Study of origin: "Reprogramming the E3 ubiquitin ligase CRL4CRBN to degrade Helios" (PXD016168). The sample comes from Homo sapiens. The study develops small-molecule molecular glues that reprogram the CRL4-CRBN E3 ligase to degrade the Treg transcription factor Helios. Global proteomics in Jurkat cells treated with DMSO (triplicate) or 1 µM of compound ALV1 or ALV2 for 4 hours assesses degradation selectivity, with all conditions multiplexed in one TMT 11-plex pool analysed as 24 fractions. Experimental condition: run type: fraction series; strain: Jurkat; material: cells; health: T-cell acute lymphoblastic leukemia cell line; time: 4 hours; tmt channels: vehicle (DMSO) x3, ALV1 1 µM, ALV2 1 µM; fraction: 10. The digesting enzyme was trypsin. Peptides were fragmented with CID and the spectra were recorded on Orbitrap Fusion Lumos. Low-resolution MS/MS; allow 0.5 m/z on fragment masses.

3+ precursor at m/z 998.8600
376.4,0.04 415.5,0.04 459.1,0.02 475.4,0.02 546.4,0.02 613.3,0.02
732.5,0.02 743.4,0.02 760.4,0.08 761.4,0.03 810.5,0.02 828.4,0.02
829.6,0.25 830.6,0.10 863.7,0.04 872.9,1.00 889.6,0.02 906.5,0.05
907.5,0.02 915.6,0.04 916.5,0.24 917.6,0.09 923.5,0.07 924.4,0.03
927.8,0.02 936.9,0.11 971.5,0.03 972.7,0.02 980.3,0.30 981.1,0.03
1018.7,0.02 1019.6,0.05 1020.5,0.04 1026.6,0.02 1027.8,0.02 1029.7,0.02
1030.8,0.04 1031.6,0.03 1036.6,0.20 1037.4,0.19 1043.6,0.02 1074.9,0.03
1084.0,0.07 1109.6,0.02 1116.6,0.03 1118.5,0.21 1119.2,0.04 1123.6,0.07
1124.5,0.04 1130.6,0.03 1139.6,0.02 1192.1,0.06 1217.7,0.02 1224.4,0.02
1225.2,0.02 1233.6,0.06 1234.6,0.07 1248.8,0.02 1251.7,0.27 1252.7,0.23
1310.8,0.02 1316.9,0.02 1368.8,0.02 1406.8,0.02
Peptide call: NEQQLFYISQPGSSVVTSLSPGEAVK(+229.16)
Certainty: 99%
Elemental formula: C130[13C]4H213N32[15N]O44
Share of listed intensity explained: 80%
Backbone bonds with an ion: 15 of 25
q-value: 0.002
Organism: Homo sapiens
Stretches of unproven order: N1-L5, P11-V15, V16-T17, G22-E23
Marked peaks:
872.9	y16++
980.3	y18++
1251.7	b10
829.6	y6
916.5	y7
1252.7	b10 isotope
1118.5	y20++
1036.6	b8 or y19++
936.9	y17++
830.6	y6 isotope
917.6	y7 isotope
760.4	b6
1123.6	b9
923.5	b7
1234.6	b10-NH3
1233.6	b10-H2O
906.5	b7-NH3
1019.6	b8-NH3
863.7	y16-H2O++
415.5	y6++
1124.5	b9 isotope
376.4	y1
761.4	b6 isotope
924.4	b7 isotope
1116.6	y9
546.4	y3
613.3	b5
1029.7	y8
732.5	y5
475.4	y2
1316.9	y11
907.5	b7-NH3 isotope